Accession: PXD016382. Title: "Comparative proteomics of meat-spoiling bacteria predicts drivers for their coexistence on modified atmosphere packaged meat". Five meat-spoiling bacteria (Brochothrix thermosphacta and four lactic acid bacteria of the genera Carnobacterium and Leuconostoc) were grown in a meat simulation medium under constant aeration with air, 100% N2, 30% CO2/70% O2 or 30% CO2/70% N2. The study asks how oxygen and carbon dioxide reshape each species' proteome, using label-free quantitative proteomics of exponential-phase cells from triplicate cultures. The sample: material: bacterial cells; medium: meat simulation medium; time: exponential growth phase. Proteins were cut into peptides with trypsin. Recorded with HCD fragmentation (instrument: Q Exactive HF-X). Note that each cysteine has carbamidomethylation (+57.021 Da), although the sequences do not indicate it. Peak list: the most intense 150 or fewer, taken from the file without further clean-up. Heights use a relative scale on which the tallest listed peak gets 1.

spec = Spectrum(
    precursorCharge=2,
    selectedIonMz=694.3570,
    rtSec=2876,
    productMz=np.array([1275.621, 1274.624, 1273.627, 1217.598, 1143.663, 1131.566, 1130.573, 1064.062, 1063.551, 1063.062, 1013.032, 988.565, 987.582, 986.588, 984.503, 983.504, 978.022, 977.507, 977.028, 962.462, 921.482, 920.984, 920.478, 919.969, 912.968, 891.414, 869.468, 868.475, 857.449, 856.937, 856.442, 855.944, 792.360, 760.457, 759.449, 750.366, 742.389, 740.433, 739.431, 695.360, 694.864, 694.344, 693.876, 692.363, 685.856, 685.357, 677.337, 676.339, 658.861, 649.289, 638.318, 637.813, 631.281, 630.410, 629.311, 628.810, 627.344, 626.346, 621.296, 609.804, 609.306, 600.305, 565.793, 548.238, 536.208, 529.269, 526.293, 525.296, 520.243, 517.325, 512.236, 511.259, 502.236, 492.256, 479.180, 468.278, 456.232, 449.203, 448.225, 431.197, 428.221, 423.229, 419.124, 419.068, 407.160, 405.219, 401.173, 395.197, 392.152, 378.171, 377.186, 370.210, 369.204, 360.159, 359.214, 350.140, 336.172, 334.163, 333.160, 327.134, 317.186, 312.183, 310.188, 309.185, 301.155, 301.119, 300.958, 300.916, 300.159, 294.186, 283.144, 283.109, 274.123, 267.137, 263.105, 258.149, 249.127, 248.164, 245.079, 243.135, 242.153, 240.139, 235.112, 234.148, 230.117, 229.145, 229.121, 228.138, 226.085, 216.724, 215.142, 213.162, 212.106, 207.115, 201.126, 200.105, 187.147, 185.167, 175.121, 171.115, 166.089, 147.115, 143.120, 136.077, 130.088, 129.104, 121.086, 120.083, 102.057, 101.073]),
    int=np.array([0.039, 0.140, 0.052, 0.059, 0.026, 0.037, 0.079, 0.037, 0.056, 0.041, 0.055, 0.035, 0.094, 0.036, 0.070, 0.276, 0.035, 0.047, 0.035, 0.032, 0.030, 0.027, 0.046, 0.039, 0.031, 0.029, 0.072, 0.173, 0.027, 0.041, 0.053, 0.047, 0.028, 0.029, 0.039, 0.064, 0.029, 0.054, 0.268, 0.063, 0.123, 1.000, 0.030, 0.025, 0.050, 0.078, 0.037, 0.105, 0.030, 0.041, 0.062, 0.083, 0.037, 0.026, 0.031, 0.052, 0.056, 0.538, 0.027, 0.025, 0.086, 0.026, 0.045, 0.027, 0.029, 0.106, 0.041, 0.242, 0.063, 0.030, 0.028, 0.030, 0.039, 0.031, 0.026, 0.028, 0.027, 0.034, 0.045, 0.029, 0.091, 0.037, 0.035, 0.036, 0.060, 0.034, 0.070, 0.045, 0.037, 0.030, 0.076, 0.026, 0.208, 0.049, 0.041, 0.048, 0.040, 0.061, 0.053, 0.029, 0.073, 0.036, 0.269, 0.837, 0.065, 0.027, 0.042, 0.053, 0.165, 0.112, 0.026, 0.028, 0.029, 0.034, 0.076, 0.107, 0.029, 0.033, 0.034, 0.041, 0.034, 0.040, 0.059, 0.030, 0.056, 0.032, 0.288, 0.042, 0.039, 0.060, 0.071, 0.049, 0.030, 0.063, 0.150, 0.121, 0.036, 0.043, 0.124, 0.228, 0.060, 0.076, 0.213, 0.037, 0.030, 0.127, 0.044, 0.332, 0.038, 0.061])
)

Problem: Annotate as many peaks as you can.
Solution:
102.057,E immonium
120.083,F immonium
121.086,F immonium iso1
143.120,a2
171.115,b2
175.121,y1
187.147,internal IT-28
207.115,internal SF-28
215.142,internal IT
235.112,internal SF
240.139,b3-18
243.135,internal EI
245.079,internal DE
258.149,b3
263.105,internal FD
312.183,y2
350.140,internal SFD
369.204,y3
370.210,y3 iso1
392.152,internal FDE
405.219,b4
407.160,internal GSFD
468.278,y4
479.180,internal SFDE
492.256,y9^2
502.236,b5-18
520.243,b5
525.296,y5
565.793,y10^2
600.305,y11-18^2
609.306,y11^2
609.804,y11^2 iso1
621.296,a6
626.346,y6
627.344,y6 iso1
628.810,y12-18^2
629.311,y12-18^2 iso1
631.281,b6-18
637.813,y12^2
638.318,y12^2 iso1
649.289,b6
685.357,precursor-18^2
685.856,precursor-18^2 iso1
739.431,y7
740.433,y7 iso1
868.475,y8
983.504,y9
984.503,y9 iso1
1130.573,y10
1217.598,y11
1274.624,y12
1275.621,y12 iso1

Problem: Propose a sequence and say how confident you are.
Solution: IGSFDEITGVGHR 99%

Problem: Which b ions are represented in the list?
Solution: b2, b3, b4, b5 and b6.

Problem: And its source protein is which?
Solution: Acetate kinase (ackA, A0AAW9K028, Carnobacterium maltaromaticum), residues 78 to 90.

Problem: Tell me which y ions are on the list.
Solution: y1, y2, y3, y4, y5, y6, y7, y8, y9, y10, y11 and y12.